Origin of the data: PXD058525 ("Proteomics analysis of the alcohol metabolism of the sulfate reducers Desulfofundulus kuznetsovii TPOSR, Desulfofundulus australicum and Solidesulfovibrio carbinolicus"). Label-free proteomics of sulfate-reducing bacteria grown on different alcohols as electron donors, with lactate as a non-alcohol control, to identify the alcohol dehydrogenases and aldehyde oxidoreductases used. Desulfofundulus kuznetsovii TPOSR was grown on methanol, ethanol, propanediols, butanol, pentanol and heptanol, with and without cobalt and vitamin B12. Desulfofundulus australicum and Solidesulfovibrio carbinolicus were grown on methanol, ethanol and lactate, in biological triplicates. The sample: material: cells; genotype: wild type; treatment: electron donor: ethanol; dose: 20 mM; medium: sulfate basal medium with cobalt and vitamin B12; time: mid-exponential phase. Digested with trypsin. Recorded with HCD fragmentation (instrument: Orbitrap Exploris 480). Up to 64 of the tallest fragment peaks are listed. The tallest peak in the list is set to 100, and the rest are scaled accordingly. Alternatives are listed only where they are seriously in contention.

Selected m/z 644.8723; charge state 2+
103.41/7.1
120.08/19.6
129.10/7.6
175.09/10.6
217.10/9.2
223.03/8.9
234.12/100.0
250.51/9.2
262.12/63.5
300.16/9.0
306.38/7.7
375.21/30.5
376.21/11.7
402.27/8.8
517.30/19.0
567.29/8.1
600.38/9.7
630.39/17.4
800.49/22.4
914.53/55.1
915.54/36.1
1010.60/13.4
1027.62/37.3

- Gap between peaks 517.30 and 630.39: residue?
  Observed 113.09, residue mass 113.08, matched to leucine or isoleucine (L/I).

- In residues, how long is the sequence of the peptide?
  The peptide is 12 residues long.

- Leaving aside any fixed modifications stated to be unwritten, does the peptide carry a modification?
  None to report.

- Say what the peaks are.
  y4 = 402.27 | y5 = 517.30 | y6 = 630.39 | y8 = 800.49 | y9 = 914.53 | y10 = 1027.62 | b2 = 262.12 | b3 = 375.21 | y1-H2O = 129.10 | y10-NH3 = 1010.60 | a2 = 234.12 | internal LDA = 300.16 | imm. F = 120.08

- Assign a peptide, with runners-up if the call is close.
  NFINGILDALAK (0.99)

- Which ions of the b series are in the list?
  b2 and b3.